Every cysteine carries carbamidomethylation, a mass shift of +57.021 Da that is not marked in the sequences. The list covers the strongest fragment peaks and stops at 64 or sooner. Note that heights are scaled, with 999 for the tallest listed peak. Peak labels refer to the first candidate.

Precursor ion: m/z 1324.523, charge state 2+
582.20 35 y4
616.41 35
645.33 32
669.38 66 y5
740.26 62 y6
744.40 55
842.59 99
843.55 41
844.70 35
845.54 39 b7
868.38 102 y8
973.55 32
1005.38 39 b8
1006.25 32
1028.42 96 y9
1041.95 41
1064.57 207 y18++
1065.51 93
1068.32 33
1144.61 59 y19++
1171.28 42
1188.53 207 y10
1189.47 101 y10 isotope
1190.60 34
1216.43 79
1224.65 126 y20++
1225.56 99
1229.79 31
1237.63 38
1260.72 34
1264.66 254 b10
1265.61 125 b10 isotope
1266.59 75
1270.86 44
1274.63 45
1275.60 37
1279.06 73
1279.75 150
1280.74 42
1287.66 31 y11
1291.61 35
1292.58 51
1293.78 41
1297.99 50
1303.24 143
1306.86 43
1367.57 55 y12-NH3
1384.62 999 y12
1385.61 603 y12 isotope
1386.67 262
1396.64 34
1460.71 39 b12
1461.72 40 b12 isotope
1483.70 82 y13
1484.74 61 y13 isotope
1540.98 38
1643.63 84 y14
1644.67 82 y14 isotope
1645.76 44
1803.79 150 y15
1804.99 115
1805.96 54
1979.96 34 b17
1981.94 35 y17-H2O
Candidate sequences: {"TVCCKPVCCVPVCCGAASSCCR": "99%"}
Monoisotopic mass: 2647.0384 Da
Explained intensity: 63%
Bonds covered: 14 of 21
Organism: Homo sapiens

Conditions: The sample under study is from Homo sapiens. The sample: strain: HEK293T; material: nuclear extract; extract: Strep-Tactin pull-down. Protein digestion was performed with trypsin. Instrument and fragmentation method: Orbitrap Fusion Lumos, CID. Fragment m/z values are accurate only to about 0.5.